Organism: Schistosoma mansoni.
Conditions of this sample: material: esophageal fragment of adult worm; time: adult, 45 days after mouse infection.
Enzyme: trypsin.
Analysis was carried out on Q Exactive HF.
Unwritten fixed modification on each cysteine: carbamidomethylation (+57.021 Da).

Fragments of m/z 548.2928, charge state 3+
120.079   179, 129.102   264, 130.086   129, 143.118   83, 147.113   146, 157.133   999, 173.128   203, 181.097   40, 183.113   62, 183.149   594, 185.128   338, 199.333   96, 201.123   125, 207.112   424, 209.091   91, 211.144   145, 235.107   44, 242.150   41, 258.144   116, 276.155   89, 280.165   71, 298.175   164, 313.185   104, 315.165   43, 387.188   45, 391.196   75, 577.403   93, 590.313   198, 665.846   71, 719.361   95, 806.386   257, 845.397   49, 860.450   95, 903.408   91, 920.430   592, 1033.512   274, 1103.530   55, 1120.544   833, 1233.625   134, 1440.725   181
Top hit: AIQPISINSEGKEEK [near certain, 99%]
Mass error: -0.5 ppm
Matched intensity: 83%
Bond coverage: 11 of 14
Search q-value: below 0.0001
Protein match: Tr-type G domain-containing protein (A0A5K4F8X9)
Protein's organism: Schistosoma mansoni
Observed mass: 1641.857 Da
Order taken from the database: A1-I2, G11-E13
Identified fragments: a2 = 157.13; y10 = 1120.54; internal PI-28 = 183.15; y8 = 920.43; b2 = 185.13; y9 = 1033.51; y1-18 = 129.10; y7 = 806.39; internal IS-28 = 173.13; y5 = 590.31; y13-18 = 1440.73; internal PIS = 298.18; y1 = 147.11; internal PI = 211.14; y11 = 1233.63; y1-17 = 130.09; internal IS = 201.12; y2-18 = 258.14; b3 = 313.19; y6 = 719.36; y8-17 = 903.41; y2 = 276.16; internal PIS-18 = 280.17; y12(2+) = 665.85; internal IS-18 = 183.11; y3-18 = 387.19; internal SIN = 315.17; internal IQ = 242.15